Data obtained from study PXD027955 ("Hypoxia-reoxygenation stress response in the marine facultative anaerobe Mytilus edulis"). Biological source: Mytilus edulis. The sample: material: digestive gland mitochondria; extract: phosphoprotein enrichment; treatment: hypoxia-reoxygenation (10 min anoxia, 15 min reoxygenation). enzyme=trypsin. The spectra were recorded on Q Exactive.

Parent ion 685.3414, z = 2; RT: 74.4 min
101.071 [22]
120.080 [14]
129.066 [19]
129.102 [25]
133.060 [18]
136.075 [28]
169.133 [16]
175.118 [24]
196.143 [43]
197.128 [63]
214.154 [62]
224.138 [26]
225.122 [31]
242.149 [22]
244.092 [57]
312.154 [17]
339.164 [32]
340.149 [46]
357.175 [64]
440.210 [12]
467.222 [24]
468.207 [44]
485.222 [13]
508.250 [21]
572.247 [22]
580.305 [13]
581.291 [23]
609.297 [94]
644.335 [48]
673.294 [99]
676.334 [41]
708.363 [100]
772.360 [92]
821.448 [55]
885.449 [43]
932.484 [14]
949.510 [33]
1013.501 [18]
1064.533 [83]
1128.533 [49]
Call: QLDQLVTSM[+15.9949]YR
Reliability: 99%
PTMs: oxidation on M9 | Calculated monoisotopic mass: 1368.6708 Da | Error: -1.8 ppm | From protein: DUOX (MEDL_49121, A0A8S3TS27) | Position in protein: 421-431 | Measured neutral mass: 1368.668 Da
Annotation: 101.071 [a1]; 136.075 [imm Y]; 175.118 [y1]; 214.154 [a2]; 224.138 [b2-H2O]; 225.122 [b2-NH3]; 242.149 [b2]; 244.092 [int. DQ]; 339.164 [b3-H2O]; 340.149 [b3-NH3]; 357.175 [b3]; 467.222 [b4-H2O]; 468.207 [b4-NH3]; 485.222 [y3]; 508.250 [y4-CH4SO]; 572.247 [y4]; 580.305 [b5-H2O]; 581.291 [b5-NH3]; 609.297 [y5-CH4SO]; 673.294 [y5]; 676.334 [precursor-H2O^2]; 708.363 [y6-CH4SO]; 772.360 [y6]; 821.448 [y7-CH4SO]; 885.449 [y7]; 949.510 [y8-CH4SO]; 1013.501 [y8]; 1064.533 [y9-CH4SO]; 1128.533 [y9]